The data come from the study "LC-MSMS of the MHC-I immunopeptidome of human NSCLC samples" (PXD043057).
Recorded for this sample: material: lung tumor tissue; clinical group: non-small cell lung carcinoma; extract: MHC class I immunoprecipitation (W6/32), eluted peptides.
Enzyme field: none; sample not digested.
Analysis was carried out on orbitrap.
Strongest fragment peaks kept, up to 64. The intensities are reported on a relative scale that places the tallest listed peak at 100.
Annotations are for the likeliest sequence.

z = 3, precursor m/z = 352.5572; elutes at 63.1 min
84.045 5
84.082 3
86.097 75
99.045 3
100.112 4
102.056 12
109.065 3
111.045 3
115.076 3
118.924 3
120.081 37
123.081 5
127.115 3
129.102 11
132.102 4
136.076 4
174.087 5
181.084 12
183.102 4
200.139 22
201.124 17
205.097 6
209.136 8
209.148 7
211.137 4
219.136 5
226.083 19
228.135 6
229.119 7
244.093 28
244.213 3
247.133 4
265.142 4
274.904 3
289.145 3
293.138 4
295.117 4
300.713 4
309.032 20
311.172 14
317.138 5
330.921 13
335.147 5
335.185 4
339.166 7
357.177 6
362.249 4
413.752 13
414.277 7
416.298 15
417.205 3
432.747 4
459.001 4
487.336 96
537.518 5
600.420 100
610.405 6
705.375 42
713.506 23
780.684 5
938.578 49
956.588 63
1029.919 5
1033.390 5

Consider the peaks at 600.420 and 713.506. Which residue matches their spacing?
The residue mass of leucine or isoleucine (L/I) is 113.084, which matches the gap of 113.086.

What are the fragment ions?
132.102 = y1 +L; 416.298 = y3 +KR; 487.336 = y4 +A; 600.420 = y5 +L; 300.713 = y5 2+; 713.506 = y6 +I; 414.277 = y7 2+ +N; 956.588 = y8 +E; 229.119 = b2 +VE; 200.139 = y3-NH3 2+; 938.578 = y8-H2O; 201.124 = a2; 226.083 = int EN-H2O; 228.135 = int NI; 244.093 = int EN; 339.166 = int ENI-H2O; 357.177 = int ENI; 84.045 = imm. E-H2O; 84.082 = imm. K-NH3; 86.097 = imm. L/I; 102.056 = imm. E

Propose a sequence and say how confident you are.
VENILAKRL
Estimated confidence: almost certain, 99%
Alternative assignments: n/a

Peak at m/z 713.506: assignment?
The ion y6 gives the peak at m/z 713.506; it corresponds to the last 6 residues (ILAKRL), charge 1+.

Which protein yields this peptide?
Phosphatidylinositol 3,4,5-trisphosphate-dependent Rac exchanger 1 protein (PREX1, Q8TCU6), residues 618 to 626.

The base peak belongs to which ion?
Assignment for m/z 600.420: y5, i.e. the last 5 residues (LAKRL), charge 1+.

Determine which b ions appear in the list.
b2.